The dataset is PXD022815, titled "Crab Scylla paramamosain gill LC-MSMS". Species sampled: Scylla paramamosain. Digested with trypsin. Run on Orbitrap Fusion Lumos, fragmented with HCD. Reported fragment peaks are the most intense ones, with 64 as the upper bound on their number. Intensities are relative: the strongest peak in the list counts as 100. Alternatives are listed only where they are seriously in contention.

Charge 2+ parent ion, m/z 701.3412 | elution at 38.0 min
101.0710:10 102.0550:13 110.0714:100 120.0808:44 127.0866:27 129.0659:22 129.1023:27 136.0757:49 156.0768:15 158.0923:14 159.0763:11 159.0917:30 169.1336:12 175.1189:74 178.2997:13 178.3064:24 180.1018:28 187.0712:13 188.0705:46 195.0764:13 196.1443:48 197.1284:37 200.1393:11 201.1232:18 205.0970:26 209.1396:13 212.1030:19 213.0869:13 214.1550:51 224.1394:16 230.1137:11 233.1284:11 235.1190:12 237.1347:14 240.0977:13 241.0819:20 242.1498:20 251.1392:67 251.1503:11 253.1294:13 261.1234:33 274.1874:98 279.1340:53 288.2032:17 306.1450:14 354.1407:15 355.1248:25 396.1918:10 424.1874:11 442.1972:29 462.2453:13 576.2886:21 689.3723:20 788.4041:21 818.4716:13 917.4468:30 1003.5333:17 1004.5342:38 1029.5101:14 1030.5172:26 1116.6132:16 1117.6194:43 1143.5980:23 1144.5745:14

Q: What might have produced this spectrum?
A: QENIENWVDVR, probability 99%

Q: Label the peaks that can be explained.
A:
175.12  y1 +R
274.19  y2 +V
788.40  y6
917.45  y7 +E
1144.57  y9 +NI
158.09  y1-NH3
240.10  b2-H2O
241.08  b2-NH3
354.14  b3-H2O
355.12  b3-NH3
101.07  a1
230.11  a2
102.06  immonium E
159.09  immonium W